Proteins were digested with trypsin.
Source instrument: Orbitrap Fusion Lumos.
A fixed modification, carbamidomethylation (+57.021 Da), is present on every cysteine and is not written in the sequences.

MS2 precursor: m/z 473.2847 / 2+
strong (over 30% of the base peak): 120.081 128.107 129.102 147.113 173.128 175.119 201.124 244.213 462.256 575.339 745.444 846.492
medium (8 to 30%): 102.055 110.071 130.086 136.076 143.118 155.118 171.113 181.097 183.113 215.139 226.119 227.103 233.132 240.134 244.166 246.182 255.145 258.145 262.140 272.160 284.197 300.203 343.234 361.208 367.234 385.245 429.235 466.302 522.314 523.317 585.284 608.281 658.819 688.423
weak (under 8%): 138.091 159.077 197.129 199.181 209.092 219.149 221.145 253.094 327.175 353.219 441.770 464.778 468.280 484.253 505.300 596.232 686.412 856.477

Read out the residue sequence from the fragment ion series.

Precursor: m/z 473.2847; charge: 2+; neutral mass: 944.555 Da.

The y series is read from the C-terminus and starts from water plus a proton (19.018):
y1 147.113: +128.095 = K
y2 262.140: +115.027 = D
y3 361.208: +99.068 = V
y4 462.256: +101.048 = T
y5 575.339: +113.083 = L/I
y6 688.423: +113.084 = L/I
y7 745.444: +57.021 = G
y8 846.492: +101.048 = T
From the end of the y ladder to the whole peptide (MH+): 99.07 = V

The b series goes from the N-terminus, and its starting value is a proton (1.007):
b2 201.124: +200.117 = a gap (could be L/I + S, or T + V, in either order)
b3 258.145: +57.021 = G

Matched to VTGIITVDK, 944.554 Da calc. The steps do not tell L from I, so the letters chosen there are not shown by the ladders.

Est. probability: 0.99
Ions assigned: y1 +K = 147.113 | y2 +D = 262.140 | y3 +V = 361.208 | y4 +T = 462.256 | y5 +I = 575.339 | y6 +I = 688.423 | y7 +G = 745.444 | y8 +T = 846.492 | b2 +VT = 201.124 | b3 +G = 258.145 | y1-H2O = 129.102 | y1-NH3 = 130.086 | b2-H2O = 183.113 | b3-H2O = 240.134 | b4-H2O = 353.219 | b5-H2O = 466.302 | a2 = 173.128 | GI-CO internal = 143.118 | TG internal = 159.077 | GI internal = 171.113 | IT-H2O internal = 197.129 | IT internal = 215.139 | TGI internal = 272.160 | GII internal = 284.197 | TGII internal = 385.245 | ITVD internal = 429.235